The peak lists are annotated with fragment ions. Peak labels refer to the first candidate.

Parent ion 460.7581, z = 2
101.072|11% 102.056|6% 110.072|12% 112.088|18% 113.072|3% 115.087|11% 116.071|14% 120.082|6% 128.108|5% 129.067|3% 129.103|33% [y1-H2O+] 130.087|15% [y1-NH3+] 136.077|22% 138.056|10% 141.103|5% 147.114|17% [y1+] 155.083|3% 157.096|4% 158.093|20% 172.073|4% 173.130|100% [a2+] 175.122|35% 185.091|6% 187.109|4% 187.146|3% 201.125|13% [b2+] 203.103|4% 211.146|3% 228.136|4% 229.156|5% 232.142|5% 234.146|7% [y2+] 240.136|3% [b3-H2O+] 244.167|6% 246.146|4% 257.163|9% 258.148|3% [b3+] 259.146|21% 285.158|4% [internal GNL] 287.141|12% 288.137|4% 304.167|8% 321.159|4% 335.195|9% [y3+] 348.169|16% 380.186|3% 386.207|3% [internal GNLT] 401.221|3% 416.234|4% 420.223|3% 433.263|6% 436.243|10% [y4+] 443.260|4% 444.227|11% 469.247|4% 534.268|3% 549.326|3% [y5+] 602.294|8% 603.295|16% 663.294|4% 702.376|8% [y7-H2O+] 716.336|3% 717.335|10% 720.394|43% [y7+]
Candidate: TVGNLTTSK 0.99
PTMs: none
Elemental formula: C38H69N11O15
Mass error: +4.5 ppm
Matched intensity: 41%
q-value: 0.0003
Species: Bombyx mori
Precursor neutral mass: 919.502 Da
Residues the ladder does not order: T1-V2

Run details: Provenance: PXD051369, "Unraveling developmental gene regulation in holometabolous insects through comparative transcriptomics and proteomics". Taxon: Bombyx mori. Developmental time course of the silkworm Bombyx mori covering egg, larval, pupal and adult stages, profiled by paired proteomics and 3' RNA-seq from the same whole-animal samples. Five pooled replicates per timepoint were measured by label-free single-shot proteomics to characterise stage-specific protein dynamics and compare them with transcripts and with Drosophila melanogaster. Experimental condition: material: whole animal; time: egg, freshly laid (white); stage: egg. The protease used was trypsin. MS2 spectra: HCD, acquired on Orbitrap Exploris 480.